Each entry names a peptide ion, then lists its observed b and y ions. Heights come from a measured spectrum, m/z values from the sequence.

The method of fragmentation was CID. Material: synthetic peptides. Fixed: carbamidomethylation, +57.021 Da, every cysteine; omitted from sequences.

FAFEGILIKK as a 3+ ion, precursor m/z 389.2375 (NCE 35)
671.481[500] = y6,665.329[200] = b6,552.245[300] = b5
510.300[3301] = b9(2+),501.376[800] = y4,474.300[10000] = y8(2+)
400.766[200] = y7(2+),336.244[400] = y6(2+),275.208[100] = y2
251.192[400] = y4(2+),219.113[1500] = b2,147.113[100] = y1

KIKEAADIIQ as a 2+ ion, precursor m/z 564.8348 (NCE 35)
1000.567[800] = y9,982.593[10000] = b9,887.483[700] = y8
869.509[4800] = b8,759.388[300] = y7,756.425[1899] = b7
641.398[1200] = b6,630.346[300] = y6,570.361[300] = b5
500.787[500] = y9(2+),499.324[600] = b4,491.800[3201] = b9(2+)
488.271[500] = y4,444.245[200] = y8(2+),435.258[2500] = b8(2+)
378.716[200] = b7(2+),373.245[500] = y3,370.281[500] = b3
260.160[2100] = y2,242.186[500] = b2

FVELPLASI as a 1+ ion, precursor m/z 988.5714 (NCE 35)
857.477[6499] = b8,841.503[100] = y8,770.445[10000] = b7
742.435[2000] = y7,699.408[2100] = b6,613.392[2000] = y6
586.324[700] = b5,500.308[8901] = y5,489.271[600] = b4
376.187[300] = b3

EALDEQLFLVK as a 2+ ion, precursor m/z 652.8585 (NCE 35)
1158.604[3401] = b10,1104.630[2500] = y9,1059.536[1300] = b9
991.546[6099] = y8,946.452[2200] = b8,876.519[4500] = y7
799.383[2200] = b7,747.476[5098] = y6,686.299[600] = b6
619.418[4800] = y5,588.337[300] = y10(2+),558.241[700] = b5
552.819[4900] = y9(2+),506.334[10000] = y4,496.277[600] = y8(2+)
429.198[600] = b4,374.242[100] = y6(2+),359.265[6401] = y3
314.171[500] = b3,246.181[2600] = y2,201.087[500] = b2